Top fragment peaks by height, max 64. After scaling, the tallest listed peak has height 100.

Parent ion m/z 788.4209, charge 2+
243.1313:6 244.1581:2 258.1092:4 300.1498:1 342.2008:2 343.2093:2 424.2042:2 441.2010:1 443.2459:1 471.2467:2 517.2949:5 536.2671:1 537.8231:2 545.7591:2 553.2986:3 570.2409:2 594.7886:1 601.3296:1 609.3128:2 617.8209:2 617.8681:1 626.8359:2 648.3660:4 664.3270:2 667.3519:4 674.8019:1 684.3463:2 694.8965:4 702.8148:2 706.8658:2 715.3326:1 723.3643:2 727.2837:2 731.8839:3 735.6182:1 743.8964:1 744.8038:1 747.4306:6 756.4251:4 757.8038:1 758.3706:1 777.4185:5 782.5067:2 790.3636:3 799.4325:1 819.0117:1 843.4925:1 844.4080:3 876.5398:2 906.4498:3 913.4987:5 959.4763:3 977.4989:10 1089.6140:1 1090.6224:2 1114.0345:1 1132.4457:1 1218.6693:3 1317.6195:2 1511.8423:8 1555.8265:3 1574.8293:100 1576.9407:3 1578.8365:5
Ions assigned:
517.2949 y4
664.3270 y5
777.4185 y6
906.4498 y7
977.4989 y8
553.2986 y9++
617.8209 y10++
667.3519 y11++
731.8839 y12++
243.1313 b2
342.2008 b3
471.2467 b4
799.4325 b7
594.7886 b10++
913.4987 y8-CH4SO
959.4763 y8-H2O
609.3128 y10-NH3++
723.3643 y12-NH3++
706.8658 b12-NH3++
443.2459 a4
Ranking:
1) LEVEKAEIM(ox)EQIK, probability 0.99
Calculated mass: 1574.8226 Da
Intensity explained: 24%
Bonds covered: 10 of 12
Organism: Caulobacter vibrioides
Measured neutral mass: 1574.827 Da

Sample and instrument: The sample comes from Caulobacter vibrioides NA1000. Experimental condition: strain: NA1000; material: whole cells. The peptides come from proteins digested with trypsin. Mass spectrometer: timsTOF Pro.